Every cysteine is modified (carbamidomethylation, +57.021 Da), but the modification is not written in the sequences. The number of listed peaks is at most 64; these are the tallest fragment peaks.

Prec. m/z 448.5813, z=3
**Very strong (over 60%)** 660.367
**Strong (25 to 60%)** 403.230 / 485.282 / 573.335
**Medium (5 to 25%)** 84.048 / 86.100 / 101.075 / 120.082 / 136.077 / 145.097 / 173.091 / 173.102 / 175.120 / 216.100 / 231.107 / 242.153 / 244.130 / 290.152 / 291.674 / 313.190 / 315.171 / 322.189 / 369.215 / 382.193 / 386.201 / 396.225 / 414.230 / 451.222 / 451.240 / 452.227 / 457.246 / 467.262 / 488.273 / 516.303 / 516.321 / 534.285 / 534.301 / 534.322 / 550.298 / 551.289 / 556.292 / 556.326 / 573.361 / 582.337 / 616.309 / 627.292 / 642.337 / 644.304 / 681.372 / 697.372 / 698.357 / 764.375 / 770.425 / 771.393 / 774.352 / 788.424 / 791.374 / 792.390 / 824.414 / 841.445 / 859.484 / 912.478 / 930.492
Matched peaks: 175.12 y_1 +R | 403.23 y_3 +LD | 516.32 y_4 +I | 573.34 y_5 +G | 660.37 y_6 +S | 788.42 y_7 +Q | 930.49 y_9 +AA | 173.09 b_2 +TA | 244.13 b_3 +A | 315.17 b_4 +A | 414.23 b_5 +V | 771.39 b_9 | 386.20 y_3-NH3 | 770.43 y_7-H2O | 841.45 y_8-H2O | 912.48 y_9-H2O | 457.25 y_9-NH3^2+ | 396.23 b_5-H2O | 467.26 b_6-H2O | 145.10 a_2 | 216.10 int(QS)
Best match: TAAAVAAQSGILDR (prob. 0.99)
Monoisotopic mass: 1342.7205 Da; Error: +1.2 ppm; Bond coverage: 10 of 13; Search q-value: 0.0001; Organism: Homo sapiens; Residues whose order the peaks leave open: T1-A2, L12-D13

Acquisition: Derived from Homo sapiens. The peptides come from proteins digested with trypsin. Spectra from TripleTOF 5600.